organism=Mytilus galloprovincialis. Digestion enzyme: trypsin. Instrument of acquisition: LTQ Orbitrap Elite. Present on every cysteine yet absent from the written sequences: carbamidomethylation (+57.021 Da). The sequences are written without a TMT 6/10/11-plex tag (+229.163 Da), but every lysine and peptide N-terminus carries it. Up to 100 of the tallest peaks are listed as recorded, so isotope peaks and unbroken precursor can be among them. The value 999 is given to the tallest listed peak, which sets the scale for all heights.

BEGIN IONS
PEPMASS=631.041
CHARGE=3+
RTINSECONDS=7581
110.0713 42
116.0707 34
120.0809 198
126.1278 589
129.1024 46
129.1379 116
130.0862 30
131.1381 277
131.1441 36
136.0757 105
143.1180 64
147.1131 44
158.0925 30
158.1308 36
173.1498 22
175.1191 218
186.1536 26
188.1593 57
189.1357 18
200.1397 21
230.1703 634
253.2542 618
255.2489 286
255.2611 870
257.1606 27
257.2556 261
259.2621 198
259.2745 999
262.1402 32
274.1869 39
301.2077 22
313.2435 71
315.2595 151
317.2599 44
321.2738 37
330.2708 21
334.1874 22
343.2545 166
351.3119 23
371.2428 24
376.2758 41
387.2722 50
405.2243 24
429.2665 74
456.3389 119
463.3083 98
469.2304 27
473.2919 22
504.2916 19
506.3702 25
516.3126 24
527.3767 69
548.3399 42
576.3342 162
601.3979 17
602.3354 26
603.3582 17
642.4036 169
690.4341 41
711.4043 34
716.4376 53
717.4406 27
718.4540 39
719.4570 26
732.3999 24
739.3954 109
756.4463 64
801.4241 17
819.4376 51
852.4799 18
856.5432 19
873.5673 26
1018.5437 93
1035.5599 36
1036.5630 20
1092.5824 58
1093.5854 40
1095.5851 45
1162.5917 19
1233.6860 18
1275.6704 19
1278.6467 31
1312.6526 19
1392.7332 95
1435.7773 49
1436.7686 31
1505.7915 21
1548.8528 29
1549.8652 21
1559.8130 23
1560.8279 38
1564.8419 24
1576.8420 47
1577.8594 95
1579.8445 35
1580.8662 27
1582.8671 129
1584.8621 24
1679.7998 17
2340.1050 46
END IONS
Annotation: y1 175.1191, y2 274.1869, y3 387.2722, y4 516.3126, y5 873.5673, y10 1435.7773, y11 1548.8528, b1 343.2545, b2 456.3389, b3 527.3767, b4 642.4036, b5 756.4463, b7 1018.5437, y1-NH3 158.0925, y2-NH3 257.1606, y5-NH3 856.5432, a1 315.2595, immonium F 120.0809, cleaved tag 230.1703, reporter 126.1278, reporter 129.1379, reporter 131.1381, reporter 131.1441, y10 isotope 1436.7686, y11 isotope 1549.8652
Likeliest peptide: ILADNFDKELVR
Conf.: near certain
Alternatives: -
Modifications: only the fixed ones | Molecular formula: C80[13C]8H145N19[15N]2O24 | Matched intensity: 35% | Protein: Uncharacterized protein (MGAL_10B058394, A0A8B6H1T0) | Position in protein: 99-110 | Taxon: Mytilus galloprovincialis | Observed mass: 1890.101 Da